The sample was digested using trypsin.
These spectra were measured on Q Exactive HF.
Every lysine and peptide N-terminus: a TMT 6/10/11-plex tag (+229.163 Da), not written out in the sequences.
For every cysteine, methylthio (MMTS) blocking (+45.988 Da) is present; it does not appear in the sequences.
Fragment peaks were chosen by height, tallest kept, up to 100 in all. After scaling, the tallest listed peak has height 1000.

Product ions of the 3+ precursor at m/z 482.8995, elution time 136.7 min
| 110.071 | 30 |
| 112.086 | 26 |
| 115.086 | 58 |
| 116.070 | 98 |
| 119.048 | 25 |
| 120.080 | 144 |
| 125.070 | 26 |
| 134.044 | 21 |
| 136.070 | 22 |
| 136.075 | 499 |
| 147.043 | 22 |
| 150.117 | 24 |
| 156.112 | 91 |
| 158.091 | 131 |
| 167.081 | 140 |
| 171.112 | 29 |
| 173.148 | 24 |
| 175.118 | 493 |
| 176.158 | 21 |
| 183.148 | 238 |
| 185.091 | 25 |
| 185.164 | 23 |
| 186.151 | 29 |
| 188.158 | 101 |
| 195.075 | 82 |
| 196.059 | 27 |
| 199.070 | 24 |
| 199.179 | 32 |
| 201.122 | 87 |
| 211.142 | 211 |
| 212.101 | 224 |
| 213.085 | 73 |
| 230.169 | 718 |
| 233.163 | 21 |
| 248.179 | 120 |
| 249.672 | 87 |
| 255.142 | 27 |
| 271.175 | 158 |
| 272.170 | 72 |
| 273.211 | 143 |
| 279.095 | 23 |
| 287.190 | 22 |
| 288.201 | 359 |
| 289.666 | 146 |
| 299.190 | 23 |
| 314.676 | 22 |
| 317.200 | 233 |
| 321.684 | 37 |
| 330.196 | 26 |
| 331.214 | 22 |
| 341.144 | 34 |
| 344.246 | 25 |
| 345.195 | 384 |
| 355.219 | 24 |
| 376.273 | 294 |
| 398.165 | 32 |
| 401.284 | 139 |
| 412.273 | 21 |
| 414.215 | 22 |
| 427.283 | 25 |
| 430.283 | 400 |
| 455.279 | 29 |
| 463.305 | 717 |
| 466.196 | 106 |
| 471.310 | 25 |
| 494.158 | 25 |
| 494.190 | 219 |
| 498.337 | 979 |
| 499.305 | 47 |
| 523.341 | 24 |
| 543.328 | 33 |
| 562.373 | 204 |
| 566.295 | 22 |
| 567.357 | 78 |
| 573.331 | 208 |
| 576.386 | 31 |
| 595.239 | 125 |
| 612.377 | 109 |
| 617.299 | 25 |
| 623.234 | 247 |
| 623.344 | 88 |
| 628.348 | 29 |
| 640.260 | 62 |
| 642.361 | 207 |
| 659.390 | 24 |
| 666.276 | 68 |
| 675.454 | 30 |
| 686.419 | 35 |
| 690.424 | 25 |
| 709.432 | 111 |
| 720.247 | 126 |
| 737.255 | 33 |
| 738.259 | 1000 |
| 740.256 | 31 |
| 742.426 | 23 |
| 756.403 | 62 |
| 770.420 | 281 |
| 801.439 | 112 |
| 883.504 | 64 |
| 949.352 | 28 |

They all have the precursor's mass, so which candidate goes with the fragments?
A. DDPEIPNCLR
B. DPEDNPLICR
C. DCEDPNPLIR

C, sequence DCEDPNPLIR. Matches (b and y ions) = 3 for A, 2 for B and 13 for C.

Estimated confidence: almost certain
Interpreted peaks: 112.086 (imm. R-NH3), 158.091 (y1-NH3), 175.118 (y1), 183.148 (internal PL-CO), 185.091 (internal DP-CO), 211.142 (internal PL), 212.101 (internal PN), 213.085 (internal DP), 230.169 (intact tag), 249.672 (y4^2), 271.175 (y2-NH3), 288.201 (y2), 317.200 (a1), 345.195 (b1), 355.219 (y6^2), 401.284 (y3), 466.196 (a2), 494.190 (b2), 498.337 (y4), 595.239 (a3), 612.377 (y5), 623.234 (b3), 709.432 (y6), 720.247 (b4-H2O), 738.259 (b4), 949.352 (b6)